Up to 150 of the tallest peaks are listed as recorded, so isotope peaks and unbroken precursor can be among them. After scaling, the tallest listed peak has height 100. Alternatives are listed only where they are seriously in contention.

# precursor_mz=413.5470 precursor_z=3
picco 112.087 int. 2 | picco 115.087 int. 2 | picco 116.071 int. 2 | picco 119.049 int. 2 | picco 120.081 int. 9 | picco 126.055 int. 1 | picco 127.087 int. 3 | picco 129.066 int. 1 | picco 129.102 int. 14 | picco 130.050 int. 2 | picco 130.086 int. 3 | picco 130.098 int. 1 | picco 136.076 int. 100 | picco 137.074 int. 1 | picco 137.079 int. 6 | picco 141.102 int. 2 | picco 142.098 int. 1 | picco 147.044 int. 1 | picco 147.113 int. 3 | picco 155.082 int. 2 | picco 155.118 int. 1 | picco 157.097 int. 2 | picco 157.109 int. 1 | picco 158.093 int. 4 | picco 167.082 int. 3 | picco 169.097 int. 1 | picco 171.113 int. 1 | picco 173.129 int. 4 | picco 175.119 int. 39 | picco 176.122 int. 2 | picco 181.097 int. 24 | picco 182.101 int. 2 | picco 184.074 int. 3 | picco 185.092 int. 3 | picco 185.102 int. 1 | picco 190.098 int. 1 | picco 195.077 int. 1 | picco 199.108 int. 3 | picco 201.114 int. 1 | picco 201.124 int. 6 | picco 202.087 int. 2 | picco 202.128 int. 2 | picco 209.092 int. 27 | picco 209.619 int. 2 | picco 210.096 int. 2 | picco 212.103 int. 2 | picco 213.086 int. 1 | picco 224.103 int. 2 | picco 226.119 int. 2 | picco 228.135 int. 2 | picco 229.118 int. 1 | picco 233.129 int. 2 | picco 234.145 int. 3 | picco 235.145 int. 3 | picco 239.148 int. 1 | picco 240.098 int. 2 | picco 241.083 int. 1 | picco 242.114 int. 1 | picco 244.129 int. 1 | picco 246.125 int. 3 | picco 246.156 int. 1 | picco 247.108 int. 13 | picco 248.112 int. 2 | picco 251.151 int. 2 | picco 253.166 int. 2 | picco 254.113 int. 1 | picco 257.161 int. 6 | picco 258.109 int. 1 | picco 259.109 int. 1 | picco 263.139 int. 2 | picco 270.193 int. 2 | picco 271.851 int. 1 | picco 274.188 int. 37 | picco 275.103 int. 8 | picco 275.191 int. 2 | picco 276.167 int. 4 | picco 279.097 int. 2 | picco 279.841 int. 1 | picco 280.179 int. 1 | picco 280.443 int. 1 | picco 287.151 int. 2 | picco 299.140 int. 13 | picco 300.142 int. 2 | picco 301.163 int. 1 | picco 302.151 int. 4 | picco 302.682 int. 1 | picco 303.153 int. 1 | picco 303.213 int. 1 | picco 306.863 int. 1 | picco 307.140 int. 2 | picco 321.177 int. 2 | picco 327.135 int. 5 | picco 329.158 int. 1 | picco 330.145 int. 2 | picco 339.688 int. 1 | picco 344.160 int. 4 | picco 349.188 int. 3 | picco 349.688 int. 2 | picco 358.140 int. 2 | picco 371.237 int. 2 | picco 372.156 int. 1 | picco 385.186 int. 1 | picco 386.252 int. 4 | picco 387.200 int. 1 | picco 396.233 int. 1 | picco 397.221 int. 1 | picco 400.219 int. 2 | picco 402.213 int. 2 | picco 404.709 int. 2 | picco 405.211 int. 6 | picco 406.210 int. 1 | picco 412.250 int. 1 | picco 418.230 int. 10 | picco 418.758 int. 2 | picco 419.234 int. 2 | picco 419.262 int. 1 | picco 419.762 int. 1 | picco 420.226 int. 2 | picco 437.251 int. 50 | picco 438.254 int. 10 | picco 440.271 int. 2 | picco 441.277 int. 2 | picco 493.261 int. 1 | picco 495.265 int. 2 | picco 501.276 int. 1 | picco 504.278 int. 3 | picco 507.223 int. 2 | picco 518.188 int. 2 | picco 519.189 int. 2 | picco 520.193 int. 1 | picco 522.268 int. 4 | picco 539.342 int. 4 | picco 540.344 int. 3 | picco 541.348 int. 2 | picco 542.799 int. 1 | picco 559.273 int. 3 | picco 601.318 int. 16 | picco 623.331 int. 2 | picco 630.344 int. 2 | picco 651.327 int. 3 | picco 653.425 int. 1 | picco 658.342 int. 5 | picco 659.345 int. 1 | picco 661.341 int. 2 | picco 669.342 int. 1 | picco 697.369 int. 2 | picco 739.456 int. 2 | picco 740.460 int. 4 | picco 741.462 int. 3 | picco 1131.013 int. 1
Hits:
  KLDSDVYPSSK | probable
Modified residues: none | Formula: C54H87N13O20 | Calculated monoisotopic mass: 1237.6190 Da | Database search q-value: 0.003 | Source protein: Glutamine and serine-rich protein 1 (QSER1, Q2KHR3) | Position in protein: 549-559 | Protein's organism: Homo sapiens | Order taken from the database: K1-D5
Matched peaks: [(136.076, "immonium Y"), (129.102, "y1-H2O"), (418.230, "y4"), (137.079, "immonium Y 13C"), (658.342, "b6"), (559.273, "b5"), (147.113, "y1"), (234.145, "y2"), (130.086, "y1-NH3"), (321.177, "y3"), (209.619, "y4 2+"), (419.234, "y4 13C"), (630.344, "a6"), (400.219, "y4-H2O"), (659.345, "b6 13C")]

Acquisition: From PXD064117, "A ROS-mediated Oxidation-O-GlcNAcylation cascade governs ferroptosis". Organism of origin: Homo sapiens. Sample details: material: gel band of OGT protein; extract: SDS-PAGE in-gel trypsin digest. The sample was digested using trypsin. The instrument was Orbitrap Fusion Lumos, and the fragmentation method was HCD.